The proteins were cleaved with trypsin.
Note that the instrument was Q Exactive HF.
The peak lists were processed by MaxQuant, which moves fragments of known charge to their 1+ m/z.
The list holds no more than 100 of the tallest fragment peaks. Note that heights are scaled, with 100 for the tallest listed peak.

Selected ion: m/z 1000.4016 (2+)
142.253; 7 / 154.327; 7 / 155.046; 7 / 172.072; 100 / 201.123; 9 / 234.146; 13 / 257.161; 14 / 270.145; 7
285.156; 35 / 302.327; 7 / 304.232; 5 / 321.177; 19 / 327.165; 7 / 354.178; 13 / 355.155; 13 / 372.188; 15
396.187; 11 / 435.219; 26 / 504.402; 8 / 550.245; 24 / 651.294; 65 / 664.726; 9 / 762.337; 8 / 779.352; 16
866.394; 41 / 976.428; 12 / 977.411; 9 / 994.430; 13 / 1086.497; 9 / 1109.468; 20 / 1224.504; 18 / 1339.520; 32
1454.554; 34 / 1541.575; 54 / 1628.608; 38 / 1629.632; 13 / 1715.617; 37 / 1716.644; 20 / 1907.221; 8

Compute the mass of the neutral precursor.
From (m/z − 1.00728) × 2 we get 1998.789 Da.

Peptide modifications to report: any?
No modification to report.

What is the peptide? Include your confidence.
GNLSSSDDDDQSQTDNSSK
Conf.: confident, 99%

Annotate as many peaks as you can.
b2: 172.072
y6: 651.294
y14: 1541.575
y8: 866.394
y15: 1628.608
y16: 1715.617
b3: 285.156
y13: 1454.554
y12: 1339.520
y4: 435.219
y5: 550.245
y10: 1109.468
y3: 321.177
y11: 1224.504
y7: 779.352
b4: 372.188
a3: 257.161
b4-18: 354.178
y9: 994.430
b4-17: 355.155
y2: 234.146
y9-18: 976.428
int LS: 201.123
y9-17: 977.411
y7-17: 762.337
b2-17: 155.046

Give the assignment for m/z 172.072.
That's b2 at m/z 172.072, in other words the first 2 residues (GN), charge 1+.

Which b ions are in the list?
b2, b3 and b4.